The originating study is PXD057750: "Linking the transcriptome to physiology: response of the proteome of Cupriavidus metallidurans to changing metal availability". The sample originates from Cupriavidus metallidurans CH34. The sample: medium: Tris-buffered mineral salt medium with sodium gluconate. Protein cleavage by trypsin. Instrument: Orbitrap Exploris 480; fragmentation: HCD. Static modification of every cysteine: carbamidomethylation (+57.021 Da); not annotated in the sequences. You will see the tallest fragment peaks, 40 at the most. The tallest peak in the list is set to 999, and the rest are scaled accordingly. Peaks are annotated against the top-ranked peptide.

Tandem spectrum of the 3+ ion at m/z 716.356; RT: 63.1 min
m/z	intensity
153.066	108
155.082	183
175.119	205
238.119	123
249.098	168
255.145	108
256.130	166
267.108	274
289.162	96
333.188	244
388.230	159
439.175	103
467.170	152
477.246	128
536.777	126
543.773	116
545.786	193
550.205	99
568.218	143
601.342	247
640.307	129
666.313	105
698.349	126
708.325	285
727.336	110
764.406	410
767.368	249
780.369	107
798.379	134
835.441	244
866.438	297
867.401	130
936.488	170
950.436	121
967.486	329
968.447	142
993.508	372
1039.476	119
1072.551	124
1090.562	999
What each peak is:
* 175.12 = y1
* 289.16 = y2
* 388.23 = y3
* 601.34 = y5
* 764.41 = y6
* 835.44 = y7
* 936.49 = y8
* 993.51 = y9
* 1090.56 = y10
* 545.79 = y10++
* 267.11 = b2
* 477.25 = b4
* 640.31 = b5
* 727.34 = b6
* 798.38 = b7
* 1072.55 = y10-H2O
* 536.78 = y10-H2O++
* 249.10 = b2-H2O
* 780.37 = b7-H2O
* 867.40 = b8-H2O
* 968.45 = b9-H2O
* 1039.48 = b10-H2O
* 155.08 = internal-PG
* 238.12 = internal-PGT-H2O
* 256.13 = internal-PGT
Interpretation: EHPLYSASTAPGTAYNVVNR
Confidence in the match: confident, 99%
PTMs: none; Molecular formula: C94H143N27O31; Bonds covered: 14 of 19; Protein match: PilY1, Type IV fimbrial biogenesis protein (Signal peptide) (pilY1, Q1LBC8); Position in protein: 908-927; Taxon: Cupriavidus metallidurans; Measured neutral mass: 2146.046 Da; Order taken from the database: E1-H2, P3-L4, S8-A10, N16-V17